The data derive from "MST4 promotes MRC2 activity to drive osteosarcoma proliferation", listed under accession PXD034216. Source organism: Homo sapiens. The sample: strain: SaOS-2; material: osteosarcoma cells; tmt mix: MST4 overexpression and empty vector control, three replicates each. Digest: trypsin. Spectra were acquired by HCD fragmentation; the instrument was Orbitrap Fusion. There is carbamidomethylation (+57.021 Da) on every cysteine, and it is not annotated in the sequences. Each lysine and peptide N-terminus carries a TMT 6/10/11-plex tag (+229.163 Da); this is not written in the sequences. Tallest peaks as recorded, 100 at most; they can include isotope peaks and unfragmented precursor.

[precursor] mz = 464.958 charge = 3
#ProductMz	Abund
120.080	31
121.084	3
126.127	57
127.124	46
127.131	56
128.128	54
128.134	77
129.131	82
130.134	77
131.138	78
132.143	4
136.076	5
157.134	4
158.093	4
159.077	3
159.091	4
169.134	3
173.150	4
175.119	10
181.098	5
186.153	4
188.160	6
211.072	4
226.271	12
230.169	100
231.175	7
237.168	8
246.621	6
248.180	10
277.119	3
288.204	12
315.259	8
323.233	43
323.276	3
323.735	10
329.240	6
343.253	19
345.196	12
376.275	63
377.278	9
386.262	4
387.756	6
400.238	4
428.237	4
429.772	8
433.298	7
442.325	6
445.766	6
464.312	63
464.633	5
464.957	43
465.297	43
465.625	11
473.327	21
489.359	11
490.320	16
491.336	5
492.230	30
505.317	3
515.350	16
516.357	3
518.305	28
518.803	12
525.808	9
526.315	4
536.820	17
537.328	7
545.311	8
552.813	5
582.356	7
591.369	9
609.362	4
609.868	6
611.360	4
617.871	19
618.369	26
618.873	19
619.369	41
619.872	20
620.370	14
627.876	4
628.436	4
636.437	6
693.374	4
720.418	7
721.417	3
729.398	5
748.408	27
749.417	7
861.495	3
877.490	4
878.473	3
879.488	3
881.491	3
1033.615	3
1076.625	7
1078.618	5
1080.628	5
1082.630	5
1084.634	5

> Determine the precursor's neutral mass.
Mass (neutral) 1391.852 Da, computed as (m/z − 1.00728) × 3.

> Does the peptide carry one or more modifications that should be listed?
Negative.

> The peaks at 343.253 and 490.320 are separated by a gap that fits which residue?
Observed 147.067, residue mass 147.068, matched to phenylalanine (F).

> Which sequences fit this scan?
IFEEIRK
Certainty: probable, 95%

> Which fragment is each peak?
[(230.169, "tag ion"), (129.131, "tag reporter"), (131.138, "tag reporter"), (130.134, "tag reporter"), (128.134, "tag reporter"), (376.275, "y1"), (126.127, "tag reporter"), (127.131, "tag reporter"), (128.128, "tag reporter"), (127.124, "tag reporter"), (464.957, "parent(3+)"), (323.233, "y3(2+)"), (619.369, "b3"), (120.080, "F immonium"), (748.408, "b4"), (343.253, "b1"), (490.320, "b2"), (515.350, "y2-17"), (620.370, "b3 13C"), (323.735, "y3(2+) 13C"), (377.278, "y1 13C"), (525.808, "y6(2+)"), (591.369, "a3"), (315.259, "a1"), (231.175, "tag ion 13C"), (749.417, "b4 13C"), (387.756, "y4(2+)"), (628.436, "y3-17"), (132.143, "tag reporter 13C"), (526.315, "y6(2+) 13C"), (516.357, "y2-17 13C"), (121.084, "F immonium 13C"), (861.495, "b5")]

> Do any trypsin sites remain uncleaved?
1 in total, after R6.